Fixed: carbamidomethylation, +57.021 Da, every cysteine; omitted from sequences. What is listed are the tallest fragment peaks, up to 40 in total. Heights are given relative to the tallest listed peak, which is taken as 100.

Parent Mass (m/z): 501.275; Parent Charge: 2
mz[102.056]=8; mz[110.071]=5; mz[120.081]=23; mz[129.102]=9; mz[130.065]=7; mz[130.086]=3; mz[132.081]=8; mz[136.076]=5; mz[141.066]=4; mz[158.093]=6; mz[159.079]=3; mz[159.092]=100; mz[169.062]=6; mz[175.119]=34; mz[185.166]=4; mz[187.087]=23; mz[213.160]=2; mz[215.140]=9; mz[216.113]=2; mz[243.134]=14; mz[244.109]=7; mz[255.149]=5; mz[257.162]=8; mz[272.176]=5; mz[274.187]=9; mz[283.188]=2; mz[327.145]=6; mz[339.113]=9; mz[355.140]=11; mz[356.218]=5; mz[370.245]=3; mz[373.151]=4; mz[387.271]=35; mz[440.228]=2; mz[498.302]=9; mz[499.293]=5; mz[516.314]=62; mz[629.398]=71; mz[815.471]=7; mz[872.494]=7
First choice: EGWLELVR
Estimated probability: 0.99
Explained intensity: 78%
Bonds covered: 7 of 7
Order taken from the database: none
Peaks accounted for:
- 175.119: y1
- 274.187: y2
- 387.271: y3
- 516.314: y4
- 629.398: y5
- 815.471: y6
- 872.494: y7
- 373.151: b3
- 158.093: y1-NH3
- 257.162: y2-NH3
- 370.245: y3-NH3
- 498.302: y4-H2O
- 499.293: y4-NH3
- 169.062: b2-H2O
- 355.140: b3-H2O
- 102.056: a1
- 185.166: int LV-CO
- 213.160: int LV
- 215.140: int LE-CO
- 216.113: int GW-CO
- 243.134: int LE
- 244.109: int GW
- 356.218: int LEL
- 159.092: imm W

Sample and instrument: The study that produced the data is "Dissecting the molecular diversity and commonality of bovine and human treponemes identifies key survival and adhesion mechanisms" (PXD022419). Sample details: organism: Treponema pedis; material: cell pellet. The peptides result from digestion with trypsin. Analysis was carried out on Q Exactive.